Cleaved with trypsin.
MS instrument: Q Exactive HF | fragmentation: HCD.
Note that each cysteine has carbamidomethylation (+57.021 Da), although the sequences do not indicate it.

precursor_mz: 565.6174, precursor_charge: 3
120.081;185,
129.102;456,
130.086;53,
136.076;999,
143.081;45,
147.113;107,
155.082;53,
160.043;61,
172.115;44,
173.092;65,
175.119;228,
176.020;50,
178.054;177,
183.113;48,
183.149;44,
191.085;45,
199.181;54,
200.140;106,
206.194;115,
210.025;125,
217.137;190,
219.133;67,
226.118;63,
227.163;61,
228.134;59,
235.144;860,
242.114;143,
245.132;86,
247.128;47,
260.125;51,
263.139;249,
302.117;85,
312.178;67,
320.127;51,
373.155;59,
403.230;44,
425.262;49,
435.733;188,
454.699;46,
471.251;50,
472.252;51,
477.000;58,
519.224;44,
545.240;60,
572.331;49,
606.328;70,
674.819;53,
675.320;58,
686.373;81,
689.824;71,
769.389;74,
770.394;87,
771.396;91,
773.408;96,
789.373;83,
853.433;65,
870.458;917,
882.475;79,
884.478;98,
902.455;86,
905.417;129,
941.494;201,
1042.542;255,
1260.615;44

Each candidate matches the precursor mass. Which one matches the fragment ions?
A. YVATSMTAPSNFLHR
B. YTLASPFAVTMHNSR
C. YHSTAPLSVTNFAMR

The answer is YVATSMTAPSNFLHR, option A.

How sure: secure
Annotation: 136.08 = Imm-Y, 870.46 = y7, 235.14 = a2, 1042.54 = y9, 263.14 = b2, 175.12 = y1, 941.49 = y8, 435.73 = y7(2+), 120.08 = Imm-F, 242.11 = int ATS-H2O, 773.41 = y6, 302.12 = int TSM-H2O, 686.37 = y5, 312.18 = y2, 173.09 = int AT, 853.43 = y7-NH3, 155.08 = int AT-H2O, 320.13 = int TSM, 260.13 = int ATS, 471.25 = y8(2+), 572.33 = y4, 425.26 = y3, 1260.62 = y11